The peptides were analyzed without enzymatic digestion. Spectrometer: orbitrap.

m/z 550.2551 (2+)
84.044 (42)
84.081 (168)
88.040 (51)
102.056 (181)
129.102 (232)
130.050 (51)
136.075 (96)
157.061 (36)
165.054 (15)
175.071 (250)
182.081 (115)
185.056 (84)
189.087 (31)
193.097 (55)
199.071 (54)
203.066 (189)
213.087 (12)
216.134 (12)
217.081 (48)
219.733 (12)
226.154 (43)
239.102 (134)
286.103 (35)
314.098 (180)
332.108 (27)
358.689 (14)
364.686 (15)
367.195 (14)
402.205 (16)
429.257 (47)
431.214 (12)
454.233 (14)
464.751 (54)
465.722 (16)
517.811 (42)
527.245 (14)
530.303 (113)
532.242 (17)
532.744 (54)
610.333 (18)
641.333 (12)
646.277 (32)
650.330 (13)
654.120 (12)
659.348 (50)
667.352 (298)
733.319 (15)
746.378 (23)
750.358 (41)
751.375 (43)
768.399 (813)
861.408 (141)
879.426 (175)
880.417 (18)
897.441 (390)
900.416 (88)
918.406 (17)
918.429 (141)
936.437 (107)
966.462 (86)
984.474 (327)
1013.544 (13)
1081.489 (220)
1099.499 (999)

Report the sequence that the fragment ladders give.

The precursor at m/z 550.2551 with charge 2+ has a neutral mass of 1098.496 Da.

y series (read from the C-terminus; start 19.018, water plus a proton):
y1 182.081: +163.063 = Y
y2 239.102: +57.021 = G
y3 367.195: +128.093 = K
y4 454.233: +87.038 = S
y5 610.333: +156.100 = R
y6 667.352: +57.019 = G
y7 768.399: +101.047 = T
y8 897.441: +129.042 = E
y9 984.474: +87.033 = S
MH+ - last y ion: 115.03 = D

b ladder from the N-terminus, baseline proton = 1.007:
b2 203.066: +202.059 = perhaps A + M, or C + V, or D + S (order unknown)
b3 332.108: +129.042 = E
b 646.277: +314.169 = perhaps K + W (order unknown)
b 733.319: +87.042 = S
b 861.408: +128.089 = K
b 918.429: +57.021 = G
Taking water and the last b ion from MH+ leaves 163.06 = Y

We match the spectrum to DSETGRSKGY, calculated mass 1098.494 Da.

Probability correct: 0.99
Matched peaks:
1099.50,p
768.40,y7
897.44,y8
984.47,y9
667.35,y6
175.07,a2
203.07,b2
102.06,immonium E
314.10,b3-H2O
879.43,y8-H2O
84.08,immonium K-NH3
861.41,b8
918.43,b9
239.10,y2
182.08,y1
136.08,immonium Y
900.42,b9-H2O
966.46,y9-H2O
185.06,b2-H2O
199.07,int. SE-H2O
88.04,a1
217.08,int. SE
429.26,int. GRSK
751.38,y7-NH3
84.04,immonium E-H2O
646.28,b6
189.09,int. SE-CO
332.11,b3
880.42,y8-NH3
610.33,y5
733.32,b7
367.20,y3
454.23,y4
650.33,y6-NH3
216.13,int. SK